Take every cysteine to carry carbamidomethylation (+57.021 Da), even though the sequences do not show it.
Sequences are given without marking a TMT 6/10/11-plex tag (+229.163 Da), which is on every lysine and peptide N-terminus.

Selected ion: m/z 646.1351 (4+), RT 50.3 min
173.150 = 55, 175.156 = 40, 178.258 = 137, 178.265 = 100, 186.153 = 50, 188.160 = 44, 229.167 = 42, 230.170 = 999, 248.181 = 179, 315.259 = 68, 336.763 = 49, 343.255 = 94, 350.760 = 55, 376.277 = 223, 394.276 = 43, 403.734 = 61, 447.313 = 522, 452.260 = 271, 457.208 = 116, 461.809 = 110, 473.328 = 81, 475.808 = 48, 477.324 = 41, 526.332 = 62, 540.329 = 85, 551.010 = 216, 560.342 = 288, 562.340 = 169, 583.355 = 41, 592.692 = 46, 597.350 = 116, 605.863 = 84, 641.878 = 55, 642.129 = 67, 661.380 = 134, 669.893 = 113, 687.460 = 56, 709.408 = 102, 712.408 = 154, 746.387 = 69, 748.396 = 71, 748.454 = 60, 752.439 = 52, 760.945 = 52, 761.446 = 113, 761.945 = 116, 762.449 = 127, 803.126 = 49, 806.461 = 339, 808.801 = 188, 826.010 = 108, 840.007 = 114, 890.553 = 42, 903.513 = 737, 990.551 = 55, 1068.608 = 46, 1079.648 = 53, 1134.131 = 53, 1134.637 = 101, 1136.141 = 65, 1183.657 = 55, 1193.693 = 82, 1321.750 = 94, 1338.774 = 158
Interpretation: LKSYENQKPPFDAK [99%]
Intensity explained: 62%
Cleavages seen: 13 of 13
Residues whose order the peaks leave open: none
Ion assignments: 230.170 whole tag | 315.259 a1 | 343.255 b1 | 350.760 b2^2 | 376.277 y1 | 394.276 b3^2 | 403.734 y5^2 | 447.313 y2 | 452.260 y6^2 | 457.208 internal-PPFD | 475.808 b4^2 | 540.329 b5^2 | 560.342 b8^3 | 562.340 y3 | 592.692 b9^3 | 597.350 b6^2 | 641.878 p-NH3^4 | 642.129 p-NH3^4+i | 661.380 b7^2 | 709.408 y4 | 712.408 b12^3 | 806.461 y5 | 840.007 b8^2 | 903.513 y6 | 1079.648 b5 | 1193.693 b6 | 1321.750 b7

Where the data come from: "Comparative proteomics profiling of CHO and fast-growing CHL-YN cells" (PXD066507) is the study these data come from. The sample was sourced from Cricetulus griseus. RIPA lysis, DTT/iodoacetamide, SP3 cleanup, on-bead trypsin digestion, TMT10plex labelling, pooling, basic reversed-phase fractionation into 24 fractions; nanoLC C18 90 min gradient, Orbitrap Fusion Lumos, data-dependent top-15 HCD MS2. Digestion enzyme: trypsin. Tandem mass spectra were obtained on Orbitrap Fusion Lumos by means of HCD fragmentation.